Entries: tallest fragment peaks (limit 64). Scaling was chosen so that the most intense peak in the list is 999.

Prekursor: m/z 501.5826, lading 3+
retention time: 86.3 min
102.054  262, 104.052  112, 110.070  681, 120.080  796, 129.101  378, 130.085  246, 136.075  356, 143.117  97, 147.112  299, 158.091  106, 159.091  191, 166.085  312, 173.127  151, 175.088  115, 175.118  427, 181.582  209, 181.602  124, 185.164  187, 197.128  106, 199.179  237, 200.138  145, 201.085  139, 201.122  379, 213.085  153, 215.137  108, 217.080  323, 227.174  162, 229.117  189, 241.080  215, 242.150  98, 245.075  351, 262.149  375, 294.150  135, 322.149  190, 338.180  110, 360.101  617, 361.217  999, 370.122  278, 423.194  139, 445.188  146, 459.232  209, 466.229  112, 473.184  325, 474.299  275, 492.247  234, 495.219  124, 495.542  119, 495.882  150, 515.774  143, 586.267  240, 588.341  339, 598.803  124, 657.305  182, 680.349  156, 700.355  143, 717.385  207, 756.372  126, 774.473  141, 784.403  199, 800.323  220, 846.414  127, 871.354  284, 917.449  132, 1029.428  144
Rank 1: ESQLQEADLQVDK (confidence 65%)
Measured neutral mass: 1501.726 Da
Peaks accounted for: 129.101 -> y1-H2O | 217.080 -> b2 | 147.112 -> y1 | 102.054 -> a1 | 130.085 -> y1-NH3 | 459.232 -> y8 2+ | 700.355 -> y6-NH3 | 917.449 -> y8

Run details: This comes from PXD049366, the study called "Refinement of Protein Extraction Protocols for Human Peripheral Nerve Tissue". Biological source: Homo sapiens. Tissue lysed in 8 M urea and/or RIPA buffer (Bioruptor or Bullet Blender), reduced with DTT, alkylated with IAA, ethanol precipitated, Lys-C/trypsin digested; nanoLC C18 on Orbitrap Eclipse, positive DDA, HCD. Cleavage enzyme: trypsin. Which instrument and fragmentation? Orbitrap Eclipse and HCD.